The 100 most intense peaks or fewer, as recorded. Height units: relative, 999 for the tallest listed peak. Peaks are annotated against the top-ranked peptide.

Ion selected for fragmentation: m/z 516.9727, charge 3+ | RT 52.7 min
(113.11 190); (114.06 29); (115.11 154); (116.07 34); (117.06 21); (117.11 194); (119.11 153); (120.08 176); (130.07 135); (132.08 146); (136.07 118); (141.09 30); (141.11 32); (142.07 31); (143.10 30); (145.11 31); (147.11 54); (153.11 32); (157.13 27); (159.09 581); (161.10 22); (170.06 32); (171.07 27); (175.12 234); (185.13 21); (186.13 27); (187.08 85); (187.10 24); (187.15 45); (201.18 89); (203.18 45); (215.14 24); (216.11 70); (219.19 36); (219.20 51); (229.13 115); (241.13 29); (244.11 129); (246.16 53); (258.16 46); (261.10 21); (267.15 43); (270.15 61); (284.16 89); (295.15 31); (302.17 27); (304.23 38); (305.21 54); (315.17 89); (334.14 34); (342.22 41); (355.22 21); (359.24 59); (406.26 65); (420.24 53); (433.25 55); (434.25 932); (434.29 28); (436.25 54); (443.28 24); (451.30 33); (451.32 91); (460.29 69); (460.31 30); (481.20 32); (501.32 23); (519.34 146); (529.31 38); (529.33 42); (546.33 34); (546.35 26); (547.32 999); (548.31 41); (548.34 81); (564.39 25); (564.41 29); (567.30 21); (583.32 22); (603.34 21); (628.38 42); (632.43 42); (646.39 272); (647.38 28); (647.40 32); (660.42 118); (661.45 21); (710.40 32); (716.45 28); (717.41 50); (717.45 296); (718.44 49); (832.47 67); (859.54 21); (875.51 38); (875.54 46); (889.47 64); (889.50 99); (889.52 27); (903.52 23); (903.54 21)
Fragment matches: 113.11 -> reporter ion; 115.11 -> reporter ion; 117.11 -> reporter ion; 119.11 -> reporter ion; 159.09 -> W immonium; 175.12 -> y(1); 216.11 -> int. GW-CO; 229.13 -> y(2)-NH3; 244.11 -> int. GW; 246.16 -> y(2); 342.22 -> y(3)-NH3; 359.24 -> y(3); 406.26 -> a(1); 434.25 -> b(1); 436.25 -> y(8)-H2O++; 460.29 -> y(4); 519.34 -> a(2); 529.31 -> y(5)-H2O; 529.33 -> b(2)-H2O; 547.32 -> y(5); 628.38 -> y(6)-H2O; 632.43 -> a(3); 646.39 -> y(6); 647.40 -> y(6) isotope; 660.42 -> b(3); 717.45 -> b(4); 832.47 -> y(7); 889.50 -> y(8); 903.52 -> b(5)
Proposed peptide: (itraq8)-ELLGWVSTLAR (99%)
Modified residues: an iTRAQ 8-plex tag on the N-terminus; Molecular formula: C64[13C]7H117N18[15N]O19; Source protein: Microtubule actin crosslinking factor 1 (MACF1, A0ABI8AGN4); Protein positions: 1465-1475; Organism: Felis catus; Observed mass: 1547.896 Da; Order taken from the database: none

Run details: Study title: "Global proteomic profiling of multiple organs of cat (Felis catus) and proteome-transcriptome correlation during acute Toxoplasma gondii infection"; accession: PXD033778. The sample analysed here came from Felis catus. Sample details: time: 7 days post-infection. Digestion enzyme: trypsin. Spectra from TripleTOF 5600.